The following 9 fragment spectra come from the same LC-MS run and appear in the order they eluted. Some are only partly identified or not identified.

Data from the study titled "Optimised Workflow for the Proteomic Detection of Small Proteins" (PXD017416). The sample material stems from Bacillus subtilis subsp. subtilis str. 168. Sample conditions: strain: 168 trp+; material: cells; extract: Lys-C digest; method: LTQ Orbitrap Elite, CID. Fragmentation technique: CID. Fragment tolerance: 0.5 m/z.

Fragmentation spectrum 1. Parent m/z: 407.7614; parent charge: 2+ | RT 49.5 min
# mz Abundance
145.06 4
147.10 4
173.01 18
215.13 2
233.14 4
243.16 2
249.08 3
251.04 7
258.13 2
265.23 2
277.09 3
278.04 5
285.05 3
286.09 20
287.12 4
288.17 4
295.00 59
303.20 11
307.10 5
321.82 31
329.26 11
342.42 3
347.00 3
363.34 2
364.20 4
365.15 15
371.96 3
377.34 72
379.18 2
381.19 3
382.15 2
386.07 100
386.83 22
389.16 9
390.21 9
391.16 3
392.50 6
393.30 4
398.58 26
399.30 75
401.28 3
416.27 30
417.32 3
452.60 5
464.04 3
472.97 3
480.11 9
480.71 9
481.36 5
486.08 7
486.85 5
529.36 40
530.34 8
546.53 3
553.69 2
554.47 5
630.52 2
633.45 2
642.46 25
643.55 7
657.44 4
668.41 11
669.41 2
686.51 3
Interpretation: AGGVLVK[Carbamyl]K 0.35; or GVKLELR 0.15; or other 0.50
Different peptides fit this precursor.
Labelled peaks for the leading candidate:
| m/z | ion |
|---|---|
| 668.41 | b7 |
| 147.10 | y1 |
| 686.51 | y6 |
| 285.05 | b4 |

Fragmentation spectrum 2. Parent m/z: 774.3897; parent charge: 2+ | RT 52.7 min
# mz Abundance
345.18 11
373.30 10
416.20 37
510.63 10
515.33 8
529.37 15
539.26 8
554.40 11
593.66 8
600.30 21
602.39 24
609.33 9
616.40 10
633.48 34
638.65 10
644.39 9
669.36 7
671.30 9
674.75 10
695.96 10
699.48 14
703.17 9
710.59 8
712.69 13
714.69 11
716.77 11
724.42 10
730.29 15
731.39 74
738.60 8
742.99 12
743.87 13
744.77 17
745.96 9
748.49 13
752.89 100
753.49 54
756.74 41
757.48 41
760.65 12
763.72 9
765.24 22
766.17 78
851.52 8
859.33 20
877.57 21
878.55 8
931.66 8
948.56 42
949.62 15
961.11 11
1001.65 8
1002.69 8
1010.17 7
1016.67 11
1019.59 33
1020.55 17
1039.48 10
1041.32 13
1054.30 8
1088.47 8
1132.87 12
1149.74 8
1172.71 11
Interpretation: [Carbamyl]-SVDAIAAEDTRQTK 0.90
Modifications: carbamylation on the N-terminus; Chemical formula: C62H106N20O26; Precursor error: +4.0 ppm; Source protein: Ribosomal RNA small subunit methyltransferase I (rsmI, P37544); Position in protein: 40-53; Order not shown by the fragments: S1-D3, Q12-K14
Labelled peaks:
| m/z | ion |
|---|---|
| 948.56 | y8 |
| 416.20 | b4 |
| 633.48 | y5 |
| 1019.59 | y9 |
| 602.39 | y11++ |
| 877.57 | y7 |
| 600.30 | b6 |
| 1020.55 | y9 iso1 |
| 949.62 | y8 iso1 |
| 529.37 | b5 |
| 748.49 | y6 |
| 1172.71 | b11 |
| 1016.67 | b10 |
| 345.18 | b3 |
| 616.40 | y5-NH3 |
| 878.55 | y7 iso1 |
| 931.66 | y8-NH3 |
| 515.33 | y4-NH3 |

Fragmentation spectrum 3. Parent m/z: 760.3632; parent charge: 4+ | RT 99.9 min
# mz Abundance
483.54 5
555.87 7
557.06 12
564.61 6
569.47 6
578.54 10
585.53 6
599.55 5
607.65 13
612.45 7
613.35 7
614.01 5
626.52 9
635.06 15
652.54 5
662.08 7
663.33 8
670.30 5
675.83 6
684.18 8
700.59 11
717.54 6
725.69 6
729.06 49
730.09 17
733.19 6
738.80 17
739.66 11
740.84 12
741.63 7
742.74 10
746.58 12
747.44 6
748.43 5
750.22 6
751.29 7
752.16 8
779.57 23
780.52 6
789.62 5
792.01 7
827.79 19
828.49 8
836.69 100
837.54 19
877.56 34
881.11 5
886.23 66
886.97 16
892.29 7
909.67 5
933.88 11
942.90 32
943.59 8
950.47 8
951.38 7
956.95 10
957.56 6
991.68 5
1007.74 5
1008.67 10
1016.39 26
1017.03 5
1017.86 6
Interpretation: [Carbamyl]-KIDEHGADVFLVNTGWTGGGYGTGERMK 0.15; or K[Carbamyl]IDEHGADVFLVNTGWTGGGYGTGERMK 0.15; or other 0.70
The fragments leave the site open.
Labelled peaks for the leading candidate:
| m/z | ion |
|---|---|
| 836.69 | y16++ |
| 886.23 | y17++ |
| 729.06 | y14++ |
| 942.90 | y18++ |
| 1016.39 | y19++ |
| 779.57 | y15++ |
| 635.06 | b11++ |
| 557.06 | y11++ |
| 578.54 | b10++ |
| 1008.67 | b9 |

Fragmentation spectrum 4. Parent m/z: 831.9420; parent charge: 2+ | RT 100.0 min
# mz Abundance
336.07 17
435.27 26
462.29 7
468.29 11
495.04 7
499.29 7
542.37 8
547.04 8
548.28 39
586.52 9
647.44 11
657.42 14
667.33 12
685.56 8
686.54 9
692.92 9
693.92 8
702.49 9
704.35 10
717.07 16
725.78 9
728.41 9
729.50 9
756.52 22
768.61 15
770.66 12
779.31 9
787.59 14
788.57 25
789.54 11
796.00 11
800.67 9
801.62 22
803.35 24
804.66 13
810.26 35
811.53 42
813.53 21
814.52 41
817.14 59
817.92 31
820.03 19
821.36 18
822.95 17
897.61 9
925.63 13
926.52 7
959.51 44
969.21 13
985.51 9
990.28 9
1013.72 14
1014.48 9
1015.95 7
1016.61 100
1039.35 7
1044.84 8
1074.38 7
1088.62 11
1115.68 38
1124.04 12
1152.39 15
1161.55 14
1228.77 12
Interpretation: [Carbamidomethyl]-YDVIVGPTTPTPAFK 0.70; or other 0.30
Labelled peaks:
| m/z | ion |
|---|---|
| 1016.61 | y10 |
| 959.51 | y9 |
| 548.28 | b4 |
| 1115.68 | y11 |
| 435.27 | b3 |
| 801.62 | b7 |
| 336.07 | b2 |
| 822.95 | parent-H2O++ |
| 1228.77 | y12 |
| 647.44 | b5 |
| 704.35 | b6 |
| 686.54 | b6-H2O |
| 985.51 | b9-H2O |
| 462.29 | y4 |

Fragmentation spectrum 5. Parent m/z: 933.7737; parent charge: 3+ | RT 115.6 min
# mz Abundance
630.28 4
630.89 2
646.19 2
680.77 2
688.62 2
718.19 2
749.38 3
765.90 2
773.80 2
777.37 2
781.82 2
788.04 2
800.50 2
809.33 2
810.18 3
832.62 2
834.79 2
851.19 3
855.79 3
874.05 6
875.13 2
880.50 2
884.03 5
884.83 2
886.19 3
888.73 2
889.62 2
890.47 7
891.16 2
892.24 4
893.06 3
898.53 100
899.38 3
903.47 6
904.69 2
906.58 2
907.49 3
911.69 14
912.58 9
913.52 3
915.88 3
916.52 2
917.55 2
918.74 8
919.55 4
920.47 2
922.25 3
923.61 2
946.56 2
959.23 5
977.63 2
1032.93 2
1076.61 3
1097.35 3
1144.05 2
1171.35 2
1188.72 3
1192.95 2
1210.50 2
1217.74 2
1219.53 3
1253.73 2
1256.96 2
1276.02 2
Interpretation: [Carbamyl]-LADC[Carbamidomethyl]SSKDPSISELYIVEGDSAGGSAK 0.35; or other 0.65
Labelled peaks:
| m/z | ion |
|---|---|
| 911.69 | b16++ |
| 749.38 | y9 |

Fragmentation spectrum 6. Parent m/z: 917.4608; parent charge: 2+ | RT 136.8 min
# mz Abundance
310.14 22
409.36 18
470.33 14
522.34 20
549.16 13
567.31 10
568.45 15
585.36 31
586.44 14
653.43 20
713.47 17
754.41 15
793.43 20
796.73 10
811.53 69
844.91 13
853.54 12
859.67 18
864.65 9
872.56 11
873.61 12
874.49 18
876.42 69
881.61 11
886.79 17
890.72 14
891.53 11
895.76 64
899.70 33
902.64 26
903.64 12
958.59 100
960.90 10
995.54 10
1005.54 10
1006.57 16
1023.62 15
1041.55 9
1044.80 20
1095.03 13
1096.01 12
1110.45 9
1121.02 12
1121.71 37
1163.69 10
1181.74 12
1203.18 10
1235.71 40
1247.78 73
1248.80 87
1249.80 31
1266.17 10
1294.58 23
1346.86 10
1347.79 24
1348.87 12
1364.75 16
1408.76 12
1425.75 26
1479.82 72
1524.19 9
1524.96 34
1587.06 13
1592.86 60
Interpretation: [Carbamidomethyl]-ALLDENYFGTMLVYK 0.50; or other 0.50
Labelled peaks:
| m/z | ion |
|---|---|
| 958.59 | y8 |
| 1479.82 | y12 |
| 811.53 | y7 |
| 876.42 | b7 |
| 1592.86 | y13 |
| 1235.71 | y10 |
| 1121.71 | y9 |
| 1524.96 | b13 |
| 1425.75 | b12 |
| 1294.58 | b11-H2O |
| 310.14 | y2 |
| 653.43 | y5 |
| 522.34 | y4 |
| 409.36 | y3 |
| 713.47 | b6 |
| 1364.75 | y11 |
| 1006.57 | b8-NH3 |
| 754.41 | y6 |
| 1023.62 | b8 |
| 470.33 | b4 |
| 853.54 | y14++ |
| 1181.74 | b10 |
| 1408.76 | b12-NH3 |
| 1163.69 | b10-H2O |
| 995.54 | a8 |
| 1005.54 | b8-H2O |

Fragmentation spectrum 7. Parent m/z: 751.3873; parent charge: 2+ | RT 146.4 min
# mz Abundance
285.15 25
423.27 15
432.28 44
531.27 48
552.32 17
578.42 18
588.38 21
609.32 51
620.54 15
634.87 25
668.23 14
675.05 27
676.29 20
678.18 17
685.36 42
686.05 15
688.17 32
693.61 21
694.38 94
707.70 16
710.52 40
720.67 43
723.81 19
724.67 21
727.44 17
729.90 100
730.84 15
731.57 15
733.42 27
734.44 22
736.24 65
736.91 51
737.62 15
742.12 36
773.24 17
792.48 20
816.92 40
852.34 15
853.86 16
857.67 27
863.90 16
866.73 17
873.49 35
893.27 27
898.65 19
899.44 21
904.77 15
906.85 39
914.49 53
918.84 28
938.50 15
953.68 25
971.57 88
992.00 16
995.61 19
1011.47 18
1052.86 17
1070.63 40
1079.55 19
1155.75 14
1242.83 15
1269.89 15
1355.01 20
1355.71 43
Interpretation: [Carbamyl]-ALGFVGGFTGEYIK 0.90
Modifications: carbamylation on the N-terminus; Chemical formula: C71H104N16O20; Precursor error: -0.8 ppm; Source protein: 1-phosphofructokinase (fruK, O31714); Position in protein: 55-68; Order not shown by the fragments: L2-G3, G7-F8, T9-G10, Y12-I13
Labelled peaks:
| m/z | ion |
|---|---|
| 694.38 | y13++ |
| 971.57 | y9 |
| 914.49 | y8 |
| 609.32 | y5 or y11++ |
| 531.27 | b5 |
| 432.28 | b4 |
| 1355.71 | b13 |
| 710.52 | y6 |
| 1070.63 | y10 |
| 742.12 | parent-H2O++ |
| 285.15 | b3 |
| 588.38 | b6 |
| 792.48 | b8 |
| 1079.55 | b11 |
| 552.32 | y4 |
| 423.27 | y3 |

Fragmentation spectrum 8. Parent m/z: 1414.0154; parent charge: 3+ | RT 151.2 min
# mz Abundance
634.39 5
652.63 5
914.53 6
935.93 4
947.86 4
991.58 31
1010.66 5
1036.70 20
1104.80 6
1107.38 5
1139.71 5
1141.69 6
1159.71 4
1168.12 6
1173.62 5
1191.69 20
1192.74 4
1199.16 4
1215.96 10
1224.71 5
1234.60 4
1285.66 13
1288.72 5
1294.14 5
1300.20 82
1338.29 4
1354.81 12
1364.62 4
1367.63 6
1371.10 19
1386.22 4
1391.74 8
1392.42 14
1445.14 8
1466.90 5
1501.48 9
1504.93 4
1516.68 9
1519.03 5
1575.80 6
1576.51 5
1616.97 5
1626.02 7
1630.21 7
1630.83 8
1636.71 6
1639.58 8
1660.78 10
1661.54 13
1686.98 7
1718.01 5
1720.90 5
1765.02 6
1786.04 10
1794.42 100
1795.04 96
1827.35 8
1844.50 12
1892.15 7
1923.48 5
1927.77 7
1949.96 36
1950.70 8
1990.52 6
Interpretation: EVLPNVPAVAVFDTAFHQ[Deamidated]TMPEQSYLYSLPYEYYEK 0.45; or EVLPNVPAVAVFDTAFHQTMPEQ[Deamidated]SYLYSLPYEYYEK 0.35; or other 0.20
The fragments leave the site open.
Source protein: Acetate kinase (ackA, P37877); Position in protein: 134-169
Labelled peaks for the leading candidate:
| m/z | ion |
|---|---|
| 1794.42 | y30++ |
| 1949.96 | y33++ |
| 991.58 | y7 |
| 1191.69 | y9 |
| 1036.70 | y16++ |
| 1371.10 | y35+++ |
| 1661.54 | y27++ |
| 1285.66 | y20++ |
| 1844.50 | y31++ |
| 1354.81 | y10 |
| 1786.04 | y30-H2O++ |
| 1516.68 | b27-H2O++ |
| 1630.83 | y12 |
| 1104.80 | y8 |
| 1010.66 | b19-H2O++ |
| 634.39 | b6-H2O |
| 1173.62 | y9-H2O |
| 652.63 | b6 |
| 1718.01 | y13 |
| 1576.51 | y25++ |
| 1192.74 | y9 iso1 |

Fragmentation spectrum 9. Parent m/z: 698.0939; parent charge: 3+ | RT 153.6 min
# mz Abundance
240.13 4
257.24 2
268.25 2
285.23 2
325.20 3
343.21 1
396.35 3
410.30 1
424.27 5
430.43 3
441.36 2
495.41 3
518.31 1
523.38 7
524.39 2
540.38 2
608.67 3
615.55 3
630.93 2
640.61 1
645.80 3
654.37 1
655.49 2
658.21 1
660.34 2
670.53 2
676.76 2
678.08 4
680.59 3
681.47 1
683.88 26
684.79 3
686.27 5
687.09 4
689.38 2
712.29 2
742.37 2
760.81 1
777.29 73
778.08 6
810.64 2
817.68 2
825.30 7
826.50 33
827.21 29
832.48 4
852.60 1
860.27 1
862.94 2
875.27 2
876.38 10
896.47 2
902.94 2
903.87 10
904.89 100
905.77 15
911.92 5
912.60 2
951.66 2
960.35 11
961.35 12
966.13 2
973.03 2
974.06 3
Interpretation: [Carbamyl]-KLGVVPILRAGLGMVDGILK 0.70; or K[Carbamyl]LGVVPILRAGLGMVDGILK 0.20; or other 0.10
The fragments leave the site open.
Source protein: Uracil phosphoribosyltransferase (upp, P39149); Position in protein: 71-90
Labelled peaks for the leading candidate:
| m/z | ion |
|---|---|
| 904.89 | y18++ |
| 777.29 | y15++ |
| 826.50 | y16++ |
| 961.35 | y19++ |
| 876.38 | y17++ |
| 523.38 | b5-NH3 |
| 424.27 | b4-NH3 |
| 832.48 | y8 |
| 430.43 | y4 |
| 325.20 | b3-NH3 |
| 615.55 | y12++ |
| 268.25 | b2-NH3 |
| 540.38 | b5 |
| 257.24 | a2 |
| 524.39 | b5-NH3 iso1 |